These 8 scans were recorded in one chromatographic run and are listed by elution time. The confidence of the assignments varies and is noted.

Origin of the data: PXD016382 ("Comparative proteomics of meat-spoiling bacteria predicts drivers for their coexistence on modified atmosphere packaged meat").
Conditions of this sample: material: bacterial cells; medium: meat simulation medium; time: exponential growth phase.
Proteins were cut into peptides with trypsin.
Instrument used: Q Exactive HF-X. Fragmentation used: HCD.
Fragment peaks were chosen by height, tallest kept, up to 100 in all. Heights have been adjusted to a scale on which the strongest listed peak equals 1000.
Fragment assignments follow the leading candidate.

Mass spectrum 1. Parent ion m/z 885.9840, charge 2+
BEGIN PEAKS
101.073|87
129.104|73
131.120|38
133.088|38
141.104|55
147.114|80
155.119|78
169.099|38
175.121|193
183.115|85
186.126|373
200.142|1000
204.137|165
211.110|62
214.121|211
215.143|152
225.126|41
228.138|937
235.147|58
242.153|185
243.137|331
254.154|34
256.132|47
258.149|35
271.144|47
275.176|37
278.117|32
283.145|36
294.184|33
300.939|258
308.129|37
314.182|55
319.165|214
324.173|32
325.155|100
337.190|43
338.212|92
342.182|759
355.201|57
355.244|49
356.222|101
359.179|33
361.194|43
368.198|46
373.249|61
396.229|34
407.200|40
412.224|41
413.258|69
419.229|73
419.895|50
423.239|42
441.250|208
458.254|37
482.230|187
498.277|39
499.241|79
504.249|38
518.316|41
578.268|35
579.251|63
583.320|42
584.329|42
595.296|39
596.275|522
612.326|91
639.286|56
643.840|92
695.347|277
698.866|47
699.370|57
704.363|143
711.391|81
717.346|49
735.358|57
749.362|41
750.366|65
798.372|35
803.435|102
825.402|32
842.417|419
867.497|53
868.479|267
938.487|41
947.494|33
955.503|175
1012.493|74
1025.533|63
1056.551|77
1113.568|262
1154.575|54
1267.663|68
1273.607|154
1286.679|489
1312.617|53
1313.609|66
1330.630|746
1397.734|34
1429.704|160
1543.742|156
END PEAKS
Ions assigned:
ion	m/z
immonium Q	101.073
y(1)-H2O	129.104
y(1)	147.114
a(2)	215.143
b(2)-H2O	225.126
b(2)	243.137
y(2)-NH3	258.149
y(2)	275.176
b(3)-H2O	338.212
b(3)	356.222
y(4)	504.249
y(12)++	643.840
y(13)-H2O++	698.866
y(13)-H2O++ iso1	699.370
y(6)	704.363
y(7)	803.435
y(12)	1286.679
Sequence: ELLQPGDTIVSLNDQK picked at isotope +1 - 0.85
Molecular formula: C76H128N20O28; Calculated monoisotopic mass: 1768.9207 Da; Matched intensity: 15%; Bond coverage: 8 of 15; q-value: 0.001; From protein: endopeptidase La (CKN69_11155, A0A7Z8G405); Organism: Carnobacterium divergens

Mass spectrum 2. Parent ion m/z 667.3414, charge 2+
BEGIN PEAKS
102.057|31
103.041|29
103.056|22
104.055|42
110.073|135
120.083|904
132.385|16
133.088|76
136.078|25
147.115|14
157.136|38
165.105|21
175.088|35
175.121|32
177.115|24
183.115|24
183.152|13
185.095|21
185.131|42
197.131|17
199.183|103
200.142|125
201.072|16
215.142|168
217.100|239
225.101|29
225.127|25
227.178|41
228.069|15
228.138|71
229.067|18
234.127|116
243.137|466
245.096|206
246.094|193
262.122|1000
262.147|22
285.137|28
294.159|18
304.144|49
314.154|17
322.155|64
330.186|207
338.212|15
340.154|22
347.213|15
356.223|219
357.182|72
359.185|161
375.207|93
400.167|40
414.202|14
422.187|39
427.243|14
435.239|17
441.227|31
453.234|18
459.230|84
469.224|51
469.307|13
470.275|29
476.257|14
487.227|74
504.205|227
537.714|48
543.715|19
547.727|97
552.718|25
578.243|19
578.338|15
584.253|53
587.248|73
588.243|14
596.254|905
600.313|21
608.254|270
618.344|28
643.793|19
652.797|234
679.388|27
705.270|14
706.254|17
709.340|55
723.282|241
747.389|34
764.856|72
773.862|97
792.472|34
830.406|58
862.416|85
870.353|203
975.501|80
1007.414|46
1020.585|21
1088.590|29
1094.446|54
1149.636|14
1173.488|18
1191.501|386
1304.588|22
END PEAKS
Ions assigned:
ion	m/z
immonium E	102.057
immonium M	104.055
y(1)	175.121
b(2)-NH3	229.067
b(2)	246.094
y(2)-H2O	359.185
y(4)	618.344
y(5)	747.389
y(6)	862.416
y(7)	975.501
y(8)	1088.590
Sequence: MNIIDELQW(ox)R - 0.40

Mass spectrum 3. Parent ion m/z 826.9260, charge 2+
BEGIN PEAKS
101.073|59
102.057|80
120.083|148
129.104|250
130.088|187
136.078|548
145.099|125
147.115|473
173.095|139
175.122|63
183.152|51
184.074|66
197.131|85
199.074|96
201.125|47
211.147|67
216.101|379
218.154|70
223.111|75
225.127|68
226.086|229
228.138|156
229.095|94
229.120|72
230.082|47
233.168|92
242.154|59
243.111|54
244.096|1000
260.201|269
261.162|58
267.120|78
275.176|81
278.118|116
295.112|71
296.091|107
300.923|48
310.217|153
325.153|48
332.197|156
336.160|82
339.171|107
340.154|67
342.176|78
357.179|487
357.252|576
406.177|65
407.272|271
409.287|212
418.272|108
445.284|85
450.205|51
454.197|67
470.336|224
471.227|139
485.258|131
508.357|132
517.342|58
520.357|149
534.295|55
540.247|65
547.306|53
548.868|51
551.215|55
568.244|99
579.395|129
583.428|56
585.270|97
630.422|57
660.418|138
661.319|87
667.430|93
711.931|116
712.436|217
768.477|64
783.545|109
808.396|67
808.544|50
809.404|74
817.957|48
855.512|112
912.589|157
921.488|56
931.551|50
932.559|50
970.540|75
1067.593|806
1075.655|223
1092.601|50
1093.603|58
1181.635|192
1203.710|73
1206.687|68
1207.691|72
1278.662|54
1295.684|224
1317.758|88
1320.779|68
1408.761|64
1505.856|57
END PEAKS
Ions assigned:
ion	m/z
immonium E	102.057
immonium F	120.083
y(1)-H2O	129.104
y(1)-NH3	130.088
y(1)	147.115
a(2)	216.101
b(2)-H2O	226.086
int LN	228.138
int NN	229.095
int FL-CO	233.168
b(2)	244.096
y(2)	260.201
int FL	261.162
int STF	336.160
b(3)-H2O	339.171
b(3)-NH3	340.154
b(3)	357.179
y(3)	407.272
b(4)-NH3	454.197
b(4)	471.227
y(4)	520.357
y(9)++	534.295
b(5)-NH3	568.244
b(5)	585.270
y(5)	667.430
y(6)	768.477
y(7)	855.512
y(8)	970.540
y(9)	1067.593
y(10)	1181.635
y(11)-NH3	1278.662
y(11)	1295.684
y(12)	1408.761
Sequence: NELNNPDSTFLFLK picked at isotope +1 - 0.90
Molecular formula: C75H114N18O24; Calculated monoisotopic mass: 1650.8253 Da; Matched intensity: 50%; Bond coverage: 12 of 13; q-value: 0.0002

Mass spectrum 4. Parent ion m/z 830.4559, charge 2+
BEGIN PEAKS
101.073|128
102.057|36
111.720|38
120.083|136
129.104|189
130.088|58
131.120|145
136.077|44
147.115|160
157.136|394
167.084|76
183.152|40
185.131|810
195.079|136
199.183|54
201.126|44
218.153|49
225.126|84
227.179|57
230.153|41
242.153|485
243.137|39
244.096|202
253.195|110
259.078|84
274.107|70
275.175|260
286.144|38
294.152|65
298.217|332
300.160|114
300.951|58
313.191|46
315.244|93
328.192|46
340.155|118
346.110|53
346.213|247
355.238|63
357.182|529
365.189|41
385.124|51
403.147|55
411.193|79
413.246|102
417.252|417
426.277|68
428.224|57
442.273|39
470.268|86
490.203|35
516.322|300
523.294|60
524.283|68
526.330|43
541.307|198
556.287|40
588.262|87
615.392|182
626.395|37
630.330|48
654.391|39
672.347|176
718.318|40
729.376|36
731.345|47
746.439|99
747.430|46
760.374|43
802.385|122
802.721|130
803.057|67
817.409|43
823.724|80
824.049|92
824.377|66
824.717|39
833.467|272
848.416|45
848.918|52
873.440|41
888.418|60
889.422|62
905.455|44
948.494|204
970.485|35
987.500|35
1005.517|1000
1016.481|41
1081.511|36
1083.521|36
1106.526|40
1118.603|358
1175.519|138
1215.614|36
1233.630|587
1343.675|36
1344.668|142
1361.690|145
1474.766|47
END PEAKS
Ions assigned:
ion	m/z
immonium Q	101.073
y(1)-H2O	129.104
y(1)-NH3	130.088
y(1)	147.115
a(2)	157.136
b(2)	185.131
int LL-CO	199.183
y(2)-NH3	201.126
y(2)	218.153
int LL	227.179
int LQ	242.153
int QD	244.096
y(3)	275.175
int DLG	286.144
b(3)	298.217
y(4)	346.213
int LLQ	355.238
int LQD	357.182
y(5)	417.252
b(4)	426.277
int LLQD	470.268
y(6)	516.322
b(5)-H2O	523.294
b(5)-NH3	524.283
b(5)	541.307
y(7)	615.392
a(6)	626.395
b(6)	654.391
y(14)-H2O++	672.347
y(15)-NH3++	729.376
y(8)	746.439
y(9)	833.467
y(10)	948.494
y(11)-H2O	987.500
y(11)	1005.517
y(12)	1118.603
y(13)-H2O	1215.614
y(13)	1233.630
y(14)-H2O	1343.675
y(14)-NH3	1344.668
y(14)	1361.690
y(15)	1474.766
Sequence: ALLQDLGDSMVVAAGAK picked at isotope +1 - 0.99
Molecular formula: C71H123N19O24S; Calculated monoisotopic mass: 1657.8709 Da; Matched intensity: 70%; Bond coverage: 15 of 16; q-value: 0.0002; From protein: Fatty acid-binding protein DegV (CKN69_04640, A0A7Z8D1B2); Organism: Carnobacterium divergens

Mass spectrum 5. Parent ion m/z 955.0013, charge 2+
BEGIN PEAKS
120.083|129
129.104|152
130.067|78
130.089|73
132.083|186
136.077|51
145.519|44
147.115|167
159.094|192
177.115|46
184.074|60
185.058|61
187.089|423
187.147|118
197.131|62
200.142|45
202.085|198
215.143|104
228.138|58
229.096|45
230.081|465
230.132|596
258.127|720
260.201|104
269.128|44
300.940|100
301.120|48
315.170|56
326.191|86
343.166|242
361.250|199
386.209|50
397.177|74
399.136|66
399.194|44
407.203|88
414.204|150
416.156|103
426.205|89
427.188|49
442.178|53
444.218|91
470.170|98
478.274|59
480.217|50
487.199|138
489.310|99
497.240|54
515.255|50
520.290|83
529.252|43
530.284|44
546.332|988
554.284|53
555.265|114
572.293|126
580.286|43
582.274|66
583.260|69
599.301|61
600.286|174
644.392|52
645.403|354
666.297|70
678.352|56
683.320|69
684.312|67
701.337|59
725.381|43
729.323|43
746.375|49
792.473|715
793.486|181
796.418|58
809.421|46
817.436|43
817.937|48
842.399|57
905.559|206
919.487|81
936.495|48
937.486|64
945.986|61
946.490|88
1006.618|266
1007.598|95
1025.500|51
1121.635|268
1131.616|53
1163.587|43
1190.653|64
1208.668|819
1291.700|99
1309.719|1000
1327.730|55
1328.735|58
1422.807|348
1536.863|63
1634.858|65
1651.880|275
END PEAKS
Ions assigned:
ion	m/z
immonium F	120.083
y(1)-H2O	129.104
y(1)-NH3	130.089
y(1)	147.115
immonium W	159.094
int LT-CO	187.147
int LT-H2O	197.131
int NL-CO	200.142
int N(deam)N-CO	202.085
int LT	215.143
int NL	228.138
int N(deam)N	230.081
a(2)	230.132
b(2)	258.127
y(2)	260.201
int N(deam)NL	343.166
y(3)	361.250
int VGQT	386.209
int N(deam)NLT	444.218
b(4)-NH3	470.170
b(4)	487.199
y(4)	489.310
int WN(deam)NL	529.252
y(5)	546.332
a(5)	572.293
b(5)-H2O	582.274
b(5)-NH3	583.260
b(5)	600.286
y(6)	645.403
b(6)-H2O	683.320
b(6)-NH3	684.312
b(6)	701.337
y(7)	792.473
y(15)-H2O++	817.436
y(15)-NH3++	817.937
y(8)	905.559
y(16)++	919.487
parent-NH3++	946.490
y(10)	1121.635
y(11)-H2O	1190.653
y(11)	1208.668
y(12)-H2O	1291.700
y(12)	1309.719
y(13)	1422.807
y(15)-NH3	1634.858
y(15)	1651.880
Sequence: AWN(deam)NLTSDTIFVGQTLK - 0.80; else AWNN(deam)LTSDTIFVGQTLK - 0.15
Localization is not certain.

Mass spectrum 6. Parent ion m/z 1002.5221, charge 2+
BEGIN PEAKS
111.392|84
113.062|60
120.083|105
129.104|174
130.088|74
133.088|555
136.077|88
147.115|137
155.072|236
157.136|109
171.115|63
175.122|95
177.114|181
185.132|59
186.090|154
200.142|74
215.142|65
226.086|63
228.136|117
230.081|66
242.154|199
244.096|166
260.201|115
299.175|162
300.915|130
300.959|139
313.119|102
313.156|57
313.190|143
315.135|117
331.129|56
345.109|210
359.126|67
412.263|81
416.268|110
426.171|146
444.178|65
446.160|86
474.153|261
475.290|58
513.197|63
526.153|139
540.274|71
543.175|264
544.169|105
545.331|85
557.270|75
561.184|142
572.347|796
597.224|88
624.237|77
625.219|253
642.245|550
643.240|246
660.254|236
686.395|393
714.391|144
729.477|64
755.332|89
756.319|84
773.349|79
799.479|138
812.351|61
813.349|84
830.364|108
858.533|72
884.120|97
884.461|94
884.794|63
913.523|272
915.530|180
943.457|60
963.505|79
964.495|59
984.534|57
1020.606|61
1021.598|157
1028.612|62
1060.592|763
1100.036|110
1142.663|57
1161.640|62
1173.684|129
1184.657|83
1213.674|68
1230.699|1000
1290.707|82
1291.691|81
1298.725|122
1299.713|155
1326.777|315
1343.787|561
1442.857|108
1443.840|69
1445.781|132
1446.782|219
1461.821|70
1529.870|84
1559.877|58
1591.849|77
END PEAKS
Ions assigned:
ion	m/z
immonium F	120.083
y(1)-H2O	129.104
y(1)-NH3	130.088
y(1)	147.115
int IG	171.115
int NI-CO	200.142
int NE-H2O	226.086
int NI	228.136
int DN	230.081
int QL	242.154
int NE	244.096
y(2)	260.201
int NES-H2O	313.119
int PSQ	313.156
int NES	331.129
b(3)	345.109
int DNE	359.126
a(4)	446.160
b(4)	474.153
y(4)	475.290
b(5)-H2O	543.175
b(5)	561.184
y(5)	572.347
b(6)-H2O	642.245
b(6)	660.254
y(6)	686.395
b(7)-H2O	755.332
b(7)-NH3	756.319
b(7)	773.349
y(7)	799.479
b(8)-H2O	812.351
b(8)-H2O iso1	813.349
b(8)	830.364
y(8)	913.523
b(9)	943.457
y(9)	1060.592
y(10)	1173.684
y(11)-NH3	1213.674
y(11)	1230.699
y(12)	1343.787
y(13)	1442.857
Sequence: DDNESVIGIFNINPSQLK picked at isotope +1 - 0.99
Molecular formula: C87H139N23O31; Calculated monoisotopic mass: 2002.0007 Da; Matched intensity: 54%; Bond coverage: 14 of 17; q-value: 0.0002; From protein: Deoxyribodipyrimidine photo-lyase (CKN69_08580, A0A7Z8CZ13); Organism: Carnobacterium divergens

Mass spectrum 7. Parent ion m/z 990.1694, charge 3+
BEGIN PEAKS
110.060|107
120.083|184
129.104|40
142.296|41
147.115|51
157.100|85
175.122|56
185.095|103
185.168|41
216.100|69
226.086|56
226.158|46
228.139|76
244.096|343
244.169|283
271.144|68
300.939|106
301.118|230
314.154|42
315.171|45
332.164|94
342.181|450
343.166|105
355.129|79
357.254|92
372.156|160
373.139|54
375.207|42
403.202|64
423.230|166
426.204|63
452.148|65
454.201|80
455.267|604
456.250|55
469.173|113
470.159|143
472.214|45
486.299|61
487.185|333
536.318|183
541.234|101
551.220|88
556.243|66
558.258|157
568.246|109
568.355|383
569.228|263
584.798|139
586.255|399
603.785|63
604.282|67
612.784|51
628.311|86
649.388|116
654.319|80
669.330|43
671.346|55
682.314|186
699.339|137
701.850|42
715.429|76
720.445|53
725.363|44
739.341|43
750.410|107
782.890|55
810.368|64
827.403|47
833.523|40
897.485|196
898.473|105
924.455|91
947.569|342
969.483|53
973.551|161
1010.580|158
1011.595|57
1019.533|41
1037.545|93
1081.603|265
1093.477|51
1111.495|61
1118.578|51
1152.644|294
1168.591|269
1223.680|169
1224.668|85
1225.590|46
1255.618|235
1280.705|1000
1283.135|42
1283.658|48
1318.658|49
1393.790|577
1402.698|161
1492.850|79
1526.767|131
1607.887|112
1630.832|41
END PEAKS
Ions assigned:
ion	m/z
immonium F	120.083
a(2)	157.100
y(1)	175.122
b(2)	185.095
b(3)-H2O	314.154
b(3)	332.164
a(4)	375.207
b(4)	403.202
y(9)++	584.798
b(6)	604.282
y(10)++	628.311
y(11)++	701.850
b(10)-H2O	1093.477
b(10)	1111.495
y(18)++	1118.578
y(9)	1168.591
y(10)	1255.618
y(21)++	1283.135
y(22)++	1318.658
y(11)	1402.698
Sequence: SPFASNQYDTLLN(deam)IFSPSNYQEFKR picked at isotope +1 - 0.75; else SPFASNQYDTLLNIFSPSNYQEFKR picked at isotope +2 - 0.15
Either deamidation, or the instrument picked a heavier isotope.
From protein: 50S rRNA methyltransferase (CKN69_08565, A0A7Z8CY20); Organism: Carnobacterium divergens

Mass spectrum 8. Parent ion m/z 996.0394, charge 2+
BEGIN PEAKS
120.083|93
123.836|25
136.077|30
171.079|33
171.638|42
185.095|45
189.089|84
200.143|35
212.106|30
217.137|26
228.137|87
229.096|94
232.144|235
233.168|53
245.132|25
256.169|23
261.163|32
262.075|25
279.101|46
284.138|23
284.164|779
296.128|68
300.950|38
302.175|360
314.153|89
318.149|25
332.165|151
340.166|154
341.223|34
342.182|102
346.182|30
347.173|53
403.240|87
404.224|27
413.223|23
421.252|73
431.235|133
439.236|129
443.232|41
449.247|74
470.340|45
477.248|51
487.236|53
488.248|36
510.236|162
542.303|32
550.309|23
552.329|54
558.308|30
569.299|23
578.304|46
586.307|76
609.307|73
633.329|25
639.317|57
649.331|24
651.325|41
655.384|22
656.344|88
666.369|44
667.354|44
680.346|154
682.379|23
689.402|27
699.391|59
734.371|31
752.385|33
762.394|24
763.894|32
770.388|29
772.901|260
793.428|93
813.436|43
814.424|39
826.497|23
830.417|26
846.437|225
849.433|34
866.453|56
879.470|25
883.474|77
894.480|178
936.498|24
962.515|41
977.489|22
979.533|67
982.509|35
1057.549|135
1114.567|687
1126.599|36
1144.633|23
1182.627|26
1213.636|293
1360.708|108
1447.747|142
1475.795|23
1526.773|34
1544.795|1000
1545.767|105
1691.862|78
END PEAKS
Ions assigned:
ion	m/z
immonium F	120.083
immonium Y	136.077
b(2)	229.096
y(2)-NH3	279.101
y(2)	296.128
b(3)	342.182
b(4)	443.232
b(6)-NH3	639.317
b(6)	656.344
b(7)-H2O	752.385
b(7)	770.388
y(7)-NH3	830.417
b(8)-NH3	866.453
b(8)	883.474
y(8)-NH3	977.489
b(9)-NH3	979.533
b(10)-NH3	1126.599
Sequence: NNITNVNLIFPNQVLNY picked at isotope +1 - 0.85
Molecular formula: C90H140N24O27; Calculated monoisotopic mass: 1989.0320 Da; Matched intensity: 11%; Bond coverage: 7 of 16; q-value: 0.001; From protein: Uncharacterized protein (CKN69_01015, A0A7Z8D1Q5); Organism: Carnobacterium divergens